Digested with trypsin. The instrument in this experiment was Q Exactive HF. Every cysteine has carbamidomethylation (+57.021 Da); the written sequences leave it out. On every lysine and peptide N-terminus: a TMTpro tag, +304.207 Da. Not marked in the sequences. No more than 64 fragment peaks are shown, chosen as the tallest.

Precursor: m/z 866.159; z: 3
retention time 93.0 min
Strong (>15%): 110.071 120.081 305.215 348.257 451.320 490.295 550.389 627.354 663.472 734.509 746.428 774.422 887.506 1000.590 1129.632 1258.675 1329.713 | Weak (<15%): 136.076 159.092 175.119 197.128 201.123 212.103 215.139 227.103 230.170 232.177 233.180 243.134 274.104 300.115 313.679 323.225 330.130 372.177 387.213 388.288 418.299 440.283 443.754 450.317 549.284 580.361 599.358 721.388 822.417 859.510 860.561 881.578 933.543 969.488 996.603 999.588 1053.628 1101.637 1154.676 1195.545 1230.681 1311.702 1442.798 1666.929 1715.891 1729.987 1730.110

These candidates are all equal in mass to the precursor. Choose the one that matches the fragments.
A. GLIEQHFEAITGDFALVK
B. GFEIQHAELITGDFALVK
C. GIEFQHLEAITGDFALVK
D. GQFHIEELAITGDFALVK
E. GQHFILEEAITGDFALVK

E, i.e. GQHFILEEAITGDFALVK. How many b and y ions does each candidate match? 13 for A, 12 for B, 14 for C, 15 for D and 18 for E.

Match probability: 0.99
Assignments: 451.32 y1 | 550.39 y2 | 663.47 y3 | 734.51 y4 | 881.58 y5 | 996.60 y6 | 1053.63 y7 | 1154.68 y8 | 490.30 b2 | 627.35 b3 | 774.42 b4 | 887.51 b5 | 1000.59 b6 | 1129.63 b7 | 1258.68 b8 | 1329.71 b9 | 1442.80 b10 | 1715.89 b13 | 1311.70 b9-H2O | 599.36 a3 | 746.43 a4 | 859.51 a5 | 1101.64 a7 | 1230.68 a8 | 197.13 IT-H2O internal | 215.14 IT internal | 243.13 LE internal | 274.10 TGD internal | 330.13 EEA internal | 372.18 LEE internal | 110.07 Imm-H | 120.08 Imm-F | 305.22 intact tag